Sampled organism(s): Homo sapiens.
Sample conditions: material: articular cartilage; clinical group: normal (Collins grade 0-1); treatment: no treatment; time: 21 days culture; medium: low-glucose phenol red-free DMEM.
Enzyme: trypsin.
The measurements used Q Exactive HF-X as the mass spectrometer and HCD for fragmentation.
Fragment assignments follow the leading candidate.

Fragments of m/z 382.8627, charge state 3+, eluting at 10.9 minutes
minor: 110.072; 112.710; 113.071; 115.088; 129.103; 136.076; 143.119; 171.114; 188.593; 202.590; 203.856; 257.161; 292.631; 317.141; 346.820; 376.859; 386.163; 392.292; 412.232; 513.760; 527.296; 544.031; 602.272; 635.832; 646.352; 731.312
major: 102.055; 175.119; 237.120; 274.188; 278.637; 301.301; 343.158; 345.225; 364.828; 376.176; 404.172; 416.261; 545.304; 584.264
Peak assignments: 175.119 y1, 274.188 y2, 345.225 y3, 416.261 y4, 545.304 y5, 646.352 y6, 317.141 b2, 404.172 b3, 202.590 b3^2+, 602.272 b5, 731.312 b6, 257.161 y2-NH3, 527.296 y5-H2O, 386.163 b3-H2O, 584.264 b5-H2O, 292.631 b5-H2O^2+, 376.176 a3, 376.859 precursor-H2O^3+, 143.119 internal AV-CO, 171.114 internal AV, 102.055 E immonium
Peptide call: RC[Carbamidomethyl]SPTEAAVR
How sure: very strong
Formula: C45H79N17O16S | Mass error: +4.5 ppm | Backbone bonds with an ion: 8 of 9